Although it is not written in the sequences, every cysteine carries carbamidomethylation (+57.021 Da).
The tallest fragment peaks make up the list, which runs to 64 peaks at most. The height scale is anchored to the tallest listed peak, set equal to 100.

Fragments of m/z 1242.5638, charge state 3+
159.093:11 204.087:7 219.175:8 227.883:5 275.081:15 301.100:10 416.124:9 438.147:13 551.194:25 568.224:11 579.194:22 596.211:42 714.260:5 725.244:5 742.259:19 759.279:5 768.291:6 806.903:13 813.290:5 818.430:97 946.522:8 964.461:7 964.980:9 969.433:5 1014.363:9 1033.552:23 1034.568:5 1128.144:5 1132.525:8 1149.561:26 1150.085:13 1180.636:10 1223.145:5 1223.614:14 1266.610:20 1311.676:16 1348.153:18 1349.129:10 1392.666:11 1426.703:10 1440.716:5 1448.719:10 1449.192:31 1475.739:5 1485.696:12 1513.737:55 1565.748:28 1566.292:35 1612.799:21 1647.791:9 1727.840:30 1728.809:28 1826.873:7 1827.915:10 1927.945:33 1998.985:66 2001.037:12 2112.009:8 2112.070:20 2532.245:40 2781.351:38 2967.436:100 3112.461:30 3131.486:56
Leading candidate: GTCNYYANSYSFWLATVDVSDMFSKP(+15.99)QSETLK
Reliability: confident, 99%
Modifications: oxidation on P26
Elemental formula: C166H241N39O55S2
Monoisotopic mass: 3724.6702 Da
Share of listed intensity explained: 68%
Cleavages seen: 19 of 31
Source protein: Collagen alpha-5(IV) chain (COL4A5, P29400)
Location: 1636-1667
Protein's organism: Homo sapiens
Order taken from the database: G1-Y5, N8-S9, S11-F12, P26-K32
Fragment matches:
818.430: y7
946.522: y8
1033.552: y9
1180.636: y10
1311.676: y11
1426.703: y12
1513.737: y13
1612.799: y14
806.903: y14^2
1727.840: y15
1826.873: y16
1927.945: y17
964.461: y17^2
1998.985: y18
2112.070: y19
1149.561: y20^2
2532.245: y22
1266.610: y22^2
1348.153: y23^2
1448.719: y25^2
2967.436: y26
1565.748: y27^2
596.211: b5
759.279: b6
3112.461: y27-18
301.100: b3-18
416.124: b4-17
579.194: b5-17
742.259: b6-17
813.290: b7-17
1014.363: b9-17
568.224: a5
275.081: int(CN)
438.147: int(CNY)
159.093: W immonium

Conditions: This sample is of Homo sapiens origin. Sample conditions: material: laser-microdissected glomeruli (FFPE kidney biopsy); clinical group: dense deposit disease. Digested with trypsin.